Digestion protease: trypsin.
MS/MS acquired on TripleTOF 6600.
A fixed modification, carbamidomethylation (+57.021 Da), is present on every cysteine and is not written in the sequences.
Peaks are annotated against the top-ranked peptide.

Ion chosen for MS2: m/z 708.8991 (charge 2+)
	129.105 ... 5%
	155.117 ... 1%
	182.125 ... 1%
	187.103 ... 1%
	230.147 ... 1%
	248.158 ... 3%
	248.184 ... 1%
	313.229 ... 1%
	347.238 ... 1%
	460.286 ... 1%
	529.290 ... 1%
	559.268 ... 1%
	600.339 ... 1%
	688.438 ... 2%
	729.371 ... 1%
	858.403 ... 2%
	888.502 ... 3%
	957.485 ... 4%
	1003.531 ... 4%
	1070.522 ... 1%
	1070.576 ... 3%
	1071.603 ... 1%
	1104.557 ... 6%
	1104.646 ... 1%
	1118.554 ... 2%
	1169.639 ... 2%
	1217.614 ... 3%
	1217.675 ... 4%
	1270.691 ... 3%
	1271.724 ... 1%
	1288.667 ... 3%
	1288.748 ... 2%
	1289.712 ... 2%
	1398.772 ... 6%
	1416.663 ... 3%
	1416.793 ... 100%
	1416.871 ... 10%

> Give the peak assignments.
{"248.158": "y2 +TK", "347.238": "y3 +V", "688.438": "y6 +EVL", "888.502": "y8 +AE", "1003.531": "y9 +D", "1104.557": "y10 +T", "1217.675": "y11 +I", "1288.667": "y12 +A", "313.229": "b3 +KAI", "529.290": "b5 +TD", "600.339": "b6 +A", "729.371": "b7 +E", "858.403": "b8 +E", "957.485": "b9 +V", "1070.576": "b10 +L", "1169.639": "b11 +V", "1270.691": "b12 +T", "129.105": "y1-H2O", "230.147": "y2-H2O", "182.125": "b2-H2O", "1416.793": "parent"}

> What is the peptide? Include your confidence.
KAITDAEEVLVTK (99%)

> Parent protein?
Prominin (T265_09955, A0A074ZEY6), residues 581 to 593 (other genes whose proteins hold it: 1).

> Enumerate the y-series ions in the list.
y2, y3, y6, y8, y9, y10, y11 and y12.